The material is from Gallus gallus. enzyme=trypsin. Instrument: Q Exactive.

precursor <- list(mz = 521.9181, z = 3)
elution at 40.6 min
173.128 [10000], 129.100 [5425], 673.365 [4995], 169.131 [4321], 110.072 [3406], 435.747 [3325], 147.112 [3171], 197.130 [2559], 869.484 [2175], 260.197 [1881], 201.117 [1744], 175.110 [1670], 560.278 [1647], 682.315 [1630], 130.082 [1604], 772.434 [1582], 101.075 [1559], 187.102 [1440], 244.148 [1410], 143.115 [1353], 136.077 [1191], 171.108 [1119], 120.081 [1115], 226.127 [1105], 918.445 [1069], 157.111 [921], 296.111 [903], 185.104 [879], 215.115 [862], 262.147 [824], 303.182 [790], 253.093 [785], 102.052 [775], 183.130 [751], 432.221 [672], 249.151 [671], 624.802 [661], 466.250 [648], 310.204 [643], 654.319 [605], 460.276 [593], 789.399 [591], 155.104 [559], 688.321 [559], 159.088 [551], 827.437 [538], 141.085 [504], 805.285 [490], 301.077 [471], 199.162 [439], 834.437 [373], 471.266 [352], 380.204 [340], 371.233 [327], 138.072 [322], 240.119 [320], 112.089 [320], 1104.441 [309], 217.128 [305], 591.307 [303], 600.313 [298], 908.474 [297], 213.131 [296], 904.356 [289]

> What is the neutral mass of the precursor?
1562.732 Da, which is the difference m/z − 1.00728 multiplied by 3.

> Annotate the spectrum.
- y1+ +K, 147.112
- y2+ +L, 260.197
- y4+ +AE, 460.276
- y7+ +DDV, 789.399
- y8+ +E, 918.445
- y11++ +SDK, 624.802
- y12++ +D, 682.315
- y3-H2O+, 371.233
- a2+, 173.128

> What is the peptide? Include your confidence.
TVDSDKEDDVAELK
Match probability: 99%
Next best: none found

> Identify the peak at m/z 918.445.
m/z 918.445 is labelled y8+, which refers to the last 8 residues (EDDVAELK), charge 1+.

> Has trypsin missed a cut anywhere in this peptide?
Yes, 1; the enzyme did not cut after K6.

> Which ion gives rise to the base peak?
At m/z 173.128: a2+, corresponding to the first 2 residues (TV), charge 1+, minus CO.

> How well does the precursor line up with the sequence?
+0.8 ppm, based on a calculated m/z of 521.9177.